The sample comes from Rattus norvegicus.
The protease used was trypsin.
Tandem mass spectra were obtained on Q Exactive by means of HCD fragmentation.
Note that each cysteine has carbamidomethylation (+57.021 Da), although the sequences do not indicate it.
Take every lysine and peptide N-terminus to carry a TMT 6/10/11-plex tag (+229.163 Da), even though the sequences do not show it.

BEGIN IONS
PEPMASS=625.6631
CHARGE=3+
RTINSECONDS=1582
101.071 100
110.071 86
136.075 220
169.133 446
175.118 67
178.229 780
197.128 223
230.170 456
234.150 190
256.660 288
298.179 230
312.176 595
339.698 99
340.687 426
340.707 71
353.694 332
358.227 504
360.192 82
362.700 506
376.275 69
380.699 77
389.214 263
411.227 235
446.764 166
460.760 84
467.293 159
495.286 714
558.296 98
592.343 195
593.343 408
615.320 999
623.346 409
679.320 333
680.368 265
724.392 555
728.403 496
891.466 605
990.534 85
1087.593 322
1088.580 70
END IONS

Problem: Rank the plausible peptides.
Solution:
- QHQTPVYLGATAGM(ox)R [0.99]

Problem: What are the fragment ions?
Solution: 101.071 = Imm-Q, 110.071 = Imm-H, 136.075 = Imm-Y, 175.118 = y1, 230.170 = whole tag, 312.176 = b3^2, 353.694 = b4-H2O^2, 358.227 = b1, 360.192 = int. PVY, 362.700 = b4^2, 411.227 = b5^2, 460.760 = b6^2, 467.293 = a2, 495.286 = b2, 558.296 = y6-CH4SO, 615.320 = y7-CH4SO, 623.346 = b3, 679.320 = y7, 724.392 = b4, 728.403 = y8-CH4SO, 891.466 = y9-CH4SO, 990.534 = y10-CH4SO, 1087.593 = y11-CH4SO

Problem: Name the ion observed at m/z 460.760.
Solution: m/z 460.760 is identified as b6^2, representing the first 6 residues (QHQTPV), charge 2+.

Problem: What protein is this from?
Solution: Ectonucleoside triphosphate diphosphohydrolase 1 (Entpd1, P97687), residues 121 to 135.

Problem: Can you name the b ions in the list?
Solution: b1, b2, b3, b4, b5 and b6.